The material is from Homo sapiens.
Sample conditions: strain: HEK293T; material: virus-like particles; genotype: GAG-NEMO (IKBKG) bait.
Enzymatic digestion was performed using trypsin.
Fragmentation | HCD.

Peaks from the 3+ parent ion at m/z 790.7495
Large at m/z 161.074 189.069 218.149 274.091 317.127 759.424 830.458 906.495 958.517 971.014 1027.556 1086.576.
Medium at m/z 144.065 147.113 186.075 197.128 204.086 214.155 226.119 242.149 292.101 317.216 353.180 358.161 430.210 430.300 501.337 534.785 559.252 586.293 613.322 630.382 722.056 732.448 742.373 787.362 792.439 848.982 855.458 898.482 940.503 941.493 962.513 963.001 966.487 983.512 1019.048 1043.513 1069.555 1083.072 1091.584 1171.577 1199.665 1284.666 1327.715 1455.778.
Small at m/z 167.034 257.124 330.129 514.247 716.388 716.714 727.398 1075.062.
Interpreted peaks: 147.113 [y1] | 161.074 [a2] | 189.069 [b2] | 214.155 [internal-QL-CO] | 218.149 [y2] | 242.149 [internal-QL] | 257.124 [internal-QQ] | 317.127 [b3] | 317.216 [y3] | 330.129 [internal-AEE] | 358.161 [internal-LED] | 430.210 [b4] | 430.300 [y4] | 501.337 [y5] | 534.785 [y10-H2O²⁺] | 559.252 [b5] | 586.293 [b10²⁺] | 630.382 [y6] | 759.424 [y7] | 787.362 [b7] | 792.439 [y14²⁺] | 830.458 [y8] | 848.982 [y15²⁺] | 906.495 [y16²⁺] | 940.503 [y9-H2O] | 941.493 [y9-NH3] | 958.517 [y9] | 971.014 [y17²⁺] | 1019.048 [y18-NH3²⁺] | 1027.556 [y18²⁺] | 1043.513 [b9] | 1069.555 [y10-NH3] | 1083.072 [y19-NH3²⁺] | 1086.576 [y10] | 1091.584 [y19²⁺] | 1171.577 [b10] | 1199.665 [y11] | 1284.666 [b11] | 1327.715 [y12] | 1455.778 [y13]
Best hit: GMQLEDLKQQLQQAEEALVAK [firm, 99%]
Precursor error: +0.3 ppm
Explained intensity: 75%
Cleavages seen: 19 of 20
From protein: NF-kappa-B essential modulator (IKBKG, Q9Y6K9)
Location: 257-277
Organism: Homo sapiens
Residues the ladder does not order: G1-M2